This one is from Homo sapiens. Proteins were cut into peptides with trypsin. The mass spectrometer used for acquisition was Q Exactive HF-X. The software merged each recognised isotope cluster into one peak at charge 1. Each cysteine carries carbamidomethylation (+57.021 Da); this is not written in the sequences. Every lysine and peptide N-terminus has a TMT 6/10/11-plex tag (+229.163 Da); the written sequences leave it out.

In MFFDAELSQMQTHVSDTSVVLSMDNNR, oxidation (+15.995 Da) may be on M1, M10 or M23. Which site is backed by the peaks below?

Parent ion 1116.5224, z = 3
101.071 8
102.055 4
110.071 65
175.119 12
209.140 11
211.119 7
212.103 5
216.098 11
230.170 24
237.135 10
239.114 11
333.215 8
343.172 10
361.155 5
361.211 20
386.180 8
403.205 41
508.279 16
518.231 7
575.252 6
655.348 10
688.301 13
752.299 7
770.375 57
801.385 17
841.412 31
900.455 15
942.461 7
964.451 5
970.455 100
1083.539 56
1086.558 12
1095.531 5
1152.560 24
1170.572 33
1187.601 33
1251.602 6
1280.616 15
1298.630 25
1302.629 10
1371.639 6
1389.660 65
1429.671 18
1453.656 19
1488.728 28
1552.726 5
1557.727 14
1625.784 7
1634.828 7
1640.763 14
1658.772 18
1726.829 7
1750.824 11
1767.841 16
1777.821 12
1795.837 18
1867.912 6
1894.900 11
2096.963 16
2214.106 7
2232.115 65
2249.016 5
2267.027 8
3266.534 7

Modification site M23, peptide MFFDAELSQMQTHVSDTSVVLSM(ox)DNNR. A fit to b10 at 1429.671, y13 at 1453.656 and b13 at 1795.837 is obtained with M23 and not with M10. A fit to b4 at 770.375, b6 at 970.455 and b7 at 1083.539 is obtained with M23 and not with M1.

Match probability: 0.99
Matched peaks: 175.119 is y1 +R; 403.205 is y3 +NN; 518.231 is y4 +D; 752.299 is y6 +SM(ox); 964.451 is y8 +VL; 1251.602 is y11 +TSV; 1453.656 is y13 +SD; 1552.726 is y14 +V; 361.211 is b1 +M; 508.279 is b2 +F; 655.348 is b3 +F; 770.375 is b4 +D; 841.412 is b5 +A; 970.455 is b6 +E; 1083.539 is b7 +L; 1170.572 is b8 +S; 1298.630 is b9 +Q; 1429.671 is b10 +M; 1557.727 is b11 +Q; 1658.772 is b12 +T; 1795.837 is b13 +H; 1894.900 is b14 +V; 2096.963 is b16 +SD; 386.180 is y3-NH3; 688.301 is y6-CH4SO; 801.385 is y7-CH4SO; 900.455 is y8-CH4SO; 1086.558 is y10-CH4SO; 1187.601 is y11-CH4SO; 1302.629 is y12-CH4SO; 1389.660 is y13-CH4SO; 1488.728 is y14-CH4SO; 1625.784 is y15-CH4SO; 1726.829 is y16-CH4SO; 1152.560 is b8-H2O; 1280.616 is b9-H2O; 1640.763 is b12-H2O; 1777.821 is b13-H2O; 2267.027 is b18-H2O; 333.215 is a1; 942.461 is a6; 1767.841 is a13; 209.140 is int. HV-CO; 211.119 is int. TH-CO; 216.098 is int. SQ; 237.135 is int. HV; 239.114 is int. TH; 361.155 is int. MQT; 101.071 is immonium Q; 102.055 is immonium E; 110.071 is immonium H; 230.170 is tag ion